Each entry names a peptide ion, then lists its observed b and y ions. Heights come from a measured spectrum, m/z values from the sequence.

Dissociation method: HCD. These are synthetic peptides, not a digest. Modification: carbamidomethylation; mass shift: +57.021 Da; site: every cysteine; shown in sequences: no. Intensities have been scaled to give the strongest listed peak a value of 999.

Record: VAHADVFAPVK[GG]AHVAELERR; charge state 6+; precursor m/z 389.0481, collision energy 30
166.114 170 y2++
171.113 30 b2
175.119 310 y1
247.622 50 b5++
287.177 170 y4++
308.172 200 b3
331.220 120 y2
337.189 140 y8+++
351.698 40 y5++
360.868 70 y9+++
370.690 20 b7++
379.209 110 b4
387.217 280 y6++
406.208 30 b8++
436.751 320 y7++
441.581 180 y10+++
460.263 30 y3
474.604 200 y11+++
494.236 929 b5
505.281 480 y8++
506.955 649 y12+++
540.799 999 y9++
573.347 30 y4
593.304 789 b6
625.338 30 b11++
661.868 759 y10++
702.389 50 y5
711.402 430 y11++
740.373 280 b7
759.929 60 y12++
773.426 70 y6
811.410 40 b8
872.495 40 y7

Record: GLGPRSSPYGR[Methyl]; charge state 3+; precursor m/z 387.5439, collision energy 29
171.113 60 b2
189.135 70 y1
246.156 40 y2
253.640 50 y4++
409.219 50 y3
467.249 120 y8++
486.749 30 b10++
495.759 999 y9++
506.272 70 y4
593.304 10 y5
655.352 30 b7
680.336 30 y6

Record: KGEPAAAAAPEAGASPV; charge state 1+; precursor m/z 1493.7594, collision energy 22
625.330 150 b7
696.367 110 b8
727.362 240 y8
767.405 999 b9
798.399 100 y9
869.436 70 y10
940.473 70 y11
993.500 250 b11
1064.537 250 b12
1121.559 70 b13
1179.600 320 y14
1192.596 380 b14
1279.628 759 b15
1308.643 80 y15
1365.664 260 y16

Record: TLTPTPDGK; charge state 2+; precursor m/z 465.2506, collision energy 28
147.113 20 y1
204.134 250 y2
215.139 869 b2
307.661 180 y6++
316.187 270 b3
319.161 10 y3
358.185 300 y7++
416.214 420 y4
517.262 140 y5
614.314 999 y6
715.362 999 y7
828.446 10 y8